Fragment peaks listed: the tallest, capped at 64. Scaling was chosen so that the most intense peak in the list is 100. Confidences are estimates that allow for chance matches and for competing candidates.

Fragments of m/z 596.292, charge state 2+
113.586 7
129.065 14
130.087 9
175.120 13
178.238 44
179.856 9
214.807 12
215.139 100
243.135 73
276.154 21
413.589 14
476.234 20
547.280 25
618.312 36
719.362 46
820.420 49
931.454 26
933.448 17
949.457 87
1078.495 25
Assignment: LEETTAAAEEK
Probability: 99%
Molecular formula: C49H82N12O22 | Theoretical neutral mass: 1190.5667 Da | Explained intensity: 80% | Bonds covered: 8 of 10 | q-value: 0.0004 | Observed mass: 1190.569 Da | Stretches of unproven order: A8-E9, E10-K11
Fragment assignments:
y2 276.154
y4 476.234
y5 547.280
y6 618.312
y7 719.362
y8 820.420
y9 949.457
y10 1078.495
b2 243.135
y1-NH3 130.087
y9-H2O 931.454
a2 215.139

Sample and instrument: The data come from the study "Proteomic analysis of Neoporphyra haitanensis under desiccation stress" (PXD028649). Sample origin: Pyropia haitanensis. Conditions of this sample: material: thalli; treatment: hydrated (control). Digest: trypsin. Fragmentation by HCD; spectra measured on Orbitrap Fusion Lumos.